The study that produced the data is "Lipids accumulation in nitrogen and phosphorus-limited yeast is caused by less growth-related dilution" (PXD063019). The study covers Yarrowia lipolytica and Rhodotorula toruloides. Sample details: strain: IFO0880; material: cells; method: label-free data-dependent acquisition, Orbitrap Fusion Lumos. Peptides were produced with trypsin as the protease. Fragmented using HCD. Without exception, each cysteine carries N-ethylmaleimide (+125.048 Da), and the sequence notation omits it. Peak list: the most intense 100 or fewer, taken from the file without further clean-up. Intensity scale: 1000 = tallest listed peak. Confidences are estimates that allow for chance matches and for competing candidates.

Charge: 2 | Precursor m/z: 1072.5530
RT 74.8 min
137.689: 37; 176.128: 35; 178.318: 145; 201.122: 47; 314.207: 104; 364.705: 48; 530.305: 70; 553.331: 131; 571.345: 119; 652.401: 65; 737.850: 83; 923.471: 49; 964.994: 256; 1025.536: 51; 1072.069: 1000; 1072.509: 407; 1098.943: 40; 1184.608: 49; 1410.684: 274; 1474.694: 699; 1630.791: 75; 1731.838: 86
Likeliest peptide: TVLVTGVPEELLNQSNM[Oxidation]QR (90%)
Modified residues: oxidation on M17 | Molecular formula: C90H154N26O32S | Precursor mass error: -1.3 ppm | Backbone bonds with an ion: 7 of 18 | Residues the ladder does not order: T1-V2, P8-E10, L11-R19
Assignments: 1474.694 y12; 553.331 b6-H2O; 571.345 b6; 314.207 b3; 1731.838 y15; 737.850 y12++; 1630.791 y14; 652.401 b7-H2O; 1025.536 b10; 1184.608 y10-CH4SO; 201.122 b2